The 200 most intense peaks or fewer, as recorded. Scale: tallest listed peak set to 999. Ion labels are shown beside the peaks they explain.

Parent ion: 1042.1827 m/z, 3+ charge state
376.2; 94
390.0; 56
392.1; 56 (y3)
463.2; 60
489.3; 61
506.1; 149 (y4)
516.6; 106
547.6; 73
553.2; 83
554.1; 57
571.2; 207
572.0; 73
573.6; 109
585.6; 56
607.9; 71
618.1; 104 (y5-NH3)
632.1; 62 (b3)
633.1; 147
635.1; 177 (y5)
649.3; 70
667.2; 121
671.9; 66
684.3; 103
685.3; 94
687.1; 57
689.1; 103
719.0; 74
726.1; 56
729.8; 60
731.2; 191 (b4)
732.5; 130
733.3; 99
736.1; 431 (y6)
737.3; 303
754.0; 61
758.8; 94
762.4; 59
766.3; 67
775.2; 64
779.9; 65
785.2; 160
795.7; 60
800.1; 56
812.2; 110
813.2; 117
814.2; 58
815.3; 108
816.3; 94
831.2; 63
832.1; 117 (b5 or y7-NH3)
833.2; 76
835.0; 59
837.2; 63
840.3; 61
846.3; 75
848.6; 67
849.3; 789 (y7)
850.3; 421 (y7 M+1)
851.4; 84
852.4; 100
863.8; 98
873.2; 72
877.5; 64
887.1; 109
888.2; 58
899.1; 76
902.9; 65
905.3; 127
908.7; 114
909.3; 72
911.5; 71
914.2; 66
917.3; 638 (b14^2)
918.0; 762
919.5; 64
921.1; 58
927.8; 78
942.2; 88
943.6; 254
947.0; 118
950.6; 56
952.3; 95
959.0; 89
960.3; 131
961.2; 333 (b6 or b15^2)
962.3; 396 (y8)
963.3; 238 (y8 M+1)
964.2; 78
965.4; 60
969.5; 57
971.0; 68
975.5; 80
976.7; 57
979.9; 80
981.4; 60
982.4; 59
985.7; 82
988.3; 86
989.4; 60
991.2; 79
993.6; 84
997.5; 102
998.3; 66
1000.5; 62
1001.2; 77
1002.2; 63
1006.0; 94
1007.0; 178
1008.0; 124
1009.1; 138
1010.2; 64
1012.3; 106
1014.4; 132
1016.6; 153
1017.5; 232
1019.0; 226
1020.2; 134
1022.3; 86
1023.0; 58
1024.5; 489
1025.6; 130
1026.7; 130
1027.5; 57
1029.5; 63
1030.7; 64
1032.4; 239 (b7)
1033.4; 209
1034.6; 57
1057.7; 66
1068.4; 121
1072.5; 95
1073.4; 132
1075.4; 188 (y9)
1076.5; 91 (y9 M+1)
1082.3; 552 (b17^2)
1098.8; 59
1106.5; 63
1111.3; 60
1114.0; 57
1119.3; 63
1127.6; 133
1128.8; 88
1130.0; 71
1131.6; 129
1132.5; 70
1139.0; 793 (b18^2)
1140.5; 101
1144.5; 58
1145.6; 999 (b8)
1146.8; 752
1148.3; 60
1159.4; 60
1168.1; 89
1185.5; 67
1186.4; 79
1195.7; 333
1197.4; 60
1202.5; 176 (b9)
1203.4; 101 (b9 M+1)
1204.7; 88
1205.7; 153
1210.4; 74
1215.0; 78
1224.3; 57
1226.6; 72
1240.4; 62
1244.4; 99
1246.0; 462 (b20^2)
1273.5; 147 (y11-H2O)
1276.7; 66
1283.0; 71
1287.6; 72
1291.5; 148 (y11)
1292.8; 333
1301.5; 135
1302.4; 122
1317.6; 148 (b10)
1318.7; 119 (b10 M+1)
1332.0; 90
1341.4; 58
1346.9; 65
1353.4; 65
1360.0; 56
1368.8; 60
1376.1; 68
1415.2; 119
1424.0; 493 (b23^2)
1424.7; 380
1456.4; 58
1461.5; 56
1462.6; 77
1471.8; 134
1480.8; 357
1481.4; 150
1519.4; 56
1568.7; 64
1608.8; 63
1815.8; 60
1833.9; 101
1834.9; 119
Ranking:
1. (tmt)-LC(cam)EVTEAIGDC(cam)ENLSELILTENLLM(ox)	near certain, 99%
Formula: C129[13C]4H223N30[15N]O48S3
Monoisotopic mass: 3123.5228 Da
Mass error: +1.1 ppm
Species: Homo sapiens
Neutral mass: 3123.526 Da
Order not fixed by the main ion series: L1-E3, T5-A7, C11-L14, S15-E16, L24-M25

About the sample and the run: The sample originates from Homo sapiens. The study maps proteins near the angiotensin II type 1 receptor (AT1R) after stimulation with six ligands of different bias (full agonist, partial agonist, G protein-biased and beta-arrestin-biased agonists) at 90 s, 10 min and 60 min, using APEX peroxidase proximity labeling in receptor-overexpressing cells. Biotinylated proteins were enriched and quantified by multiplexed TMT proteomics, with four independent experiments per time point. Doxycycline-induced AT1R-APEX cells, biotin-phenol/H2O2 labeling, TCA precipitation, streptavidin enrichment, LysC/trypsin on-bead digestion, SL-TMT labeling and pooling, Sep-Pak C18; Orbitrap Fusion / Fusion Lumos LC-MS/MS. Sample details: material: cells (streptavidin-enriched proximity-labeled proteins); genotype: doxycycline-inducible AT1R-APEX overexpression; extract: biotin-streptavidin enrichment; method: TMT multiplexed labeling, Orbitrap. For digestion, trypsin was used. The experiment used CID for fragmentation. Fragment tolerance: 0.5 m/z.